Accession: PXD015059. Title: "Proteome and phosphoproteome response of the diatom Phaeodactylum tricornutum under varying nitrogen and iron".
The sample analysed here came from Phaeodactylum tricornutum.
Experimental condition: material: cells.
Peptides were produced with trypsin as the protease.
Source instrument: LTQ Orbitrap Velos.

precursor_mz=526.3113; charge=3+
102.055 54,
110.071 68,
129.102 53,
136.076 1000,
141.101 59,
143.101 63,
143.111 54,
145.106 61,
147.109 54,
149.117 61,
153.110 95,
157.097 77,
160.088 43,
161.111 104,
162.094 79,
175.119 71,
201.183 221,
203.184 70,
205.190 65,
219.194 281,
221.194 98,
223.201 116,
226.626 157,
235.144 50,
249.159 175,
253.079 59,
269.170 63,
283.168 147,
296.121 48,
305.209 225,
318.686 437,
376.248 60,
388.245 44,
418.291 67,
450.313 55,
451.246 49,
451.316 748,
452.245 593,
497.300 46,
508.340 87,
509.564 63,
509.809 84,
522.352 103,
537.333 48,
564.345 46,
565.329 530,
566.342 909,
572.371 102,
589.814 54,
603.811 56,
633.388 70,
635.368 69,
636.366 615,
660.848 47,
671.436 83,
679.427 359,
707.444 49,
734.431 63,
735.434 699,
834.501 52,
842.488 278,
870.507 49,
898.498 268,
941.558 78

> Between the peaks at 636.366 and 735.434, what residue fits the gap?
The separation is 99.068, consistent with valine (V) at residue mass 99.068.

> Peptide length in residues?
Length: 8 residues.

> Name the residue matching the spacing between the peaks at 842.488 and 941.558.
The residue mass of valine (V) is 99.068, which matches the gap of 99.070.

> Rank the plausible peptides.
[iTRAQ8plex]-M[Oxidation]IAVYIDK[iTRAQ8plex] [99%]

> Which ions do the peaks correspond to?
Y immonium 136.076 | tag ion 305.209 | y1 451.316 | b1 452.245 | a2 537.333 | b2 565.329 | y2 566.342 | b3-CH4SO 572.371 | b3 636.366 | b4-CH4SO 671.436 | y3 679.427 | a4 707.444 | b4 735.434 | b5-CH4SO 834.501 | y4 842.488 | a5 870.507 | b5 898.498 | y5 941.558

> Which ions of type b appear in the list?
b1, b2, b3, b4 and b5.

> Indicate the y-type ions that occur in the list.
y1, y2, y3, y4 and y5.

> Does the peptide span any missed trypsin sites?
The peptide contains none.